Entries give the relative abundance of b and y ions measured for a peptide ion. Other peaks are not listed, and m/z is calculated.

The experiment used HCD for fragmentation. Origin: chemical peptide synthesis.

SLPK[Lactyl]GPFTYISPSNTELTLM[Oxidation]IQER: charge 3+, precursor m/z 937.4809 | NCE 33
175.119	999	y1
201.123	327	b2
298.176	658	b3
304.162	250	y2
432.220	427	y3
545.304	419	y4
555.314	105	b5
682.348	273	y11^2
692.340	445	y5
774.390	194	y13^2
805.424	413	y6
817.906	80	y14^2
900.483	104	b8
906.471	632	y7
1019.555	593	y8
1063.546	512	b9
1148.598	369	y9
1176.630	119	b10
1249.646	214	y10
1363.689	107	y11
1450.721	128	y12
1547.773	153	y13
1634.805	190	y14

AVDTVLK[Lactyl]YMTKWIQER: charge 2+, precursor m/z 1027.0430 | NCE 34
175.119	882	y1
286.140	170	b3
387.187	999	b4
486.256	290	b5
727.877	218	y10^2
991.524	309	y15^2
1254.630	773	y9
1454.746	529	y10

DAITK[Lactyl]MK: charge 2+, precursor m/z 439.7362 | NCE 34
147.113	110	y1
187.071	245	b2
278.153	300	y2
290.162	11	y4^2
300.155	25	b3
301.163	8	b5^2
346.704	9	y5^2
478.269	339	y3
579.317	999	y4
692.401	354	y5
763.438	9	y6

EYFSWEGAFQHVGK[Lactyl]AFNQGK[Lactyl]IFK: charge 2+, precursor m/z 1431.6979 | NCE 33
147.113	671	y1
293.113	934	b2
294.181	999	y2
407.265	757	y3
440.182	265	b3
664.403	704	y5
792.461	269	y6
906.504	361	y7
970.394	170	b8
1124.610	342	y9
1381.747	762	y11
1480.816	271	y12

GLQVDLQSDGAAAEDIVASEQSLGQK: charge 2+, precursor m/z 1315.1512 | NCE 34
147.113	121	y1
171.113	213	b2
299.171	892	b3
332.193	450	y3
398.240	173	b4
445.277	235	y4
513.267	207	b5
532.309	357	y5
626.351	166	b6
660.367	318	y6
789.410	216	y7
876.442	677	y8
947.479	999	y9
1046.548	475	y10
1159.632	165	y11
1274.659	254	y12
1403.701	281	y13
1474.738	316	y14
1545.776	247	y15
1673.834	191	y17
1788.861	133	y18
1875.893	99	y19

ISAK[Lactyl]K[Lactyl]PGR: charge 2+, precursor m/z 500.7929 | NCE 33
175.119	89	y1
201.123	31	b2
232.140	9	y2
272.160	205	b3
329.193	184	y3
365.216	31	y5^2
400.735	6	y6^2
444.251	12	y7^2
472.277	437	b4
529.309	521	y4
672.393	9	b5
729.425	999	y5
800.462	753	y6

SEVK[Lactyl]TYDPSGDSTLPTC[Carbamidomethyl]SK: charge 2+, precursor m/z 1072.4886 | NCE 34
147.113	183	y1
217.082	999	b2
234.145	806	y2
316.150	425	b3
516.266	139	b4
617.314	144	b5

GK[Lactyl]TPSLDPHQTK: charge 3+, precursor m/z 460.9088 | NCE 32
147.113	999	y1
180.100	37	b3^2
248.160	50	y2
258.145	441	b2
305.669	503	y5^2
359.193	249	b3
363.182	64	y6^2
376.219	51	y3
386.198	36	b7^2
456.245	13	b4
463.241	76	y8^2
503.254	4	b9^2
511.767	347	y9^2
513.278	165	y4
543.277	23	b5
562.291	194	y10^2
567.283	23	b10^2
610.331	427	y5
656.361	21	b6
725.358	88	y6
838.442	53	y7
925.474	93	y8
1022.527	7	y9

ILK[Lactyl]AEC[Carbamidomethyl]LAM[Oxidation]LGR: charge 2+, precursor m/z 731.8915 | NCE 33
175.119	369	y1
227.175	299	b2
232.140	261	y2
345.224	236	y3
427.292	999	b3
492.260	218	y4
498.329	94	b4
563.297	455	y5
676.381	350	y6

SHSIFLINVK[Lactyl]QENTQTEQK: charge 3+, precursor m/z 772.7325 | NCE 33
147.113	253	y1
225.098	459	b2
275.171	184	y2
312.130	223	b3
343.187	41	b6^2
399.729	51	b7^2
404.214	121	y3
425.214	214	b4
456.751	66	b8^2
505.262	410	y4
572.283	604	b5
633.320	191	y5
685.367	999	b6
734.368	291	y6
798.451	657	b7
848.411	453	y7
912.494	546	b8
977.453	637	y8
1011.562	651	b9
1105.512	646	y9
1211.678	72	b10
1305.628	372	y10

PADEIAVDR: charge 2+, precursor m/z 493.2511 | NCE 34
169.097	267	b2
175.119	460	y1
284.124	292	b3
290.146	50	y2
389.214	89	y3
413.167	219	b4
460.251	435	y4
526.251	29	b5
573.336	367	y5
597.288	20	b6
696.356	3	b7
702.378	387	y6
817.405	923	y7
888.442	999	y8

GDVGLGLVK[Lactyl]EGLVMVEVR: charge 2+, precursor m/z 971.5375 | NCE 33
173.056	31	b2
175.119	274	y1
272.124	420	b3
329.146	229	b4
442.230	696	b5
499.251	77	b6
612.335	65	b7
711.404	26	b8
1231.672	999	y10
1443.824	51	y12
1500.845	147	y13

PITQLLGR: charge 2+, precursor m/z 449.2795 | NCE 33
175.119	166	y1
211.144	173	b2
232.140	47	y2
312.192	44	b3
345.224	81	y3
458.309	121	y4
586.367	131	y5
687.415	999	y6
800.499	264	y7

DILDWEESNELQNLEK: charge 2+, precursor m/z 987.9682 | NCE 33
147.113	999	y1
229.118	885	b2
276.155	122	y2
342.202	148	b3
389.239	151	y3
457.229	150	b4
503.282	231	y4
631.341	187	y5
643.309	455	b5
1203.585	318	y10